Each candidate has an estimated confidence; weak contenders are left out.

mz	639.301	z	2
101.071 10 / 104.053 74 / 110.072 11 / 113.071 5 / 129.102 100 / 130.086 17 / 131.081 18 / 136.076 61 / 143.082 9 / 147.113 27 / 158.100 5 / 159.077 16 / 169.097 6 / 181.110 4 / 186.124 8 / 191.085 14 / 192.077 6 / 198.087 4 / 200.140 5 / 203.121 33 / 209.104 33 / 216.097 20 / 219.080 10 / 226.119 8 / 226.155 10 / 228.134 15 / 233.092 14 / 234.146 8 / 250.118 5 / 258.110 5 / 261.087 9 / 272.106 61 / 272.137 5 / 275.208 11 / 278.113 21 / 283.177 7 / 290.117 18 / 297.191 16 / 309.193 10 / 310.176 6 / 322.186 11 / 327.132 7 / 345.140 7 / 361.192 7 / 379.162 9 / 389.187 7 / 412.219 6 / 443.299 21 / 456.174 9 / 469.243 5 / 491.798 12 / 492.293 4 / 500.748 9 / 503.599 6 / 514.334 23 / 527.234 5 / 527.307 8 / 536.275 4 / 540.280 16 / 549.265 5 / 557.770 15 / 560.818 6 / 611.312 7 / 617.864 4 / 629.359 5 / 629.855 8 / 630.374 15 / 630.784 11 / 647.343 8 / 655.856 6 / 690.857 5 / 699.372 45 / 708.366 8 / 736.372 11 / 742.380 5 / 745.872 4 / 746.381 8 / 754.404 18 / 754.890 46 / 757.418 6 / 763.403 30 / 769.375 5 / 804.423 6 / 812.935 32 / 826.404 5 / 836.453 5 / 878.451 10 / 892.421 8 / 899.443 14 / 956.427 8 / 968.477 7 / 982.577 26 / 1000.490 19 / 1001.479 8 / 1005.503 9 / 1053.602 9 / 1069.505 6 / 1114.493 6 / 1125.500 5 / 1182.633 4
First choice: YNTYMRNTSK
Assignment confidence: confident
Alternative assignments: none close
PTMs: none | Formula: C54H84N16O18S | Calculated monoisotopic mass: 1276.5870 Da | Bonds covered: 6 of 9 | Residues whose order the peaks leave open: M5-T8
Fragment matches:
129.102 y1-H2O
104.053 imm(M)
136.076 imm(Y)
147.113 y1
278.113 b2
1000.490 y8
130.086 y1-NH3
557.770 y9++
899.443 y7
736.372 y6
630.784 p-NH3++
261.087 b2-NH3
379.162 b3
500.748 y8++
234.146 y2
250.118 a2
Further peaks fit a co-eluting peptide: ASMVQSQEAPKQDAPAKK, charge 3, m/z 638.66; its peaks: b2 159.077, y2 275.208, b3 290.117, b4 389.187, y4 443.299, y5 514.334, y6 629.359, y7 757.418, y10 1053.602

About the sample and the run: The sample material stems from Mus musculus. Sample conditions: strain: NRAS-mutated mouse melanoma cells; material: cultured melanoma cells; medium: HAM F-12 with 10% fetal bovine serum; extract: anti-ARAF immunoprecipitation, on-bead tryptic digest. Digested with trypsin. MS instrument: Q Exactive HF-X | fragmentation: HCD.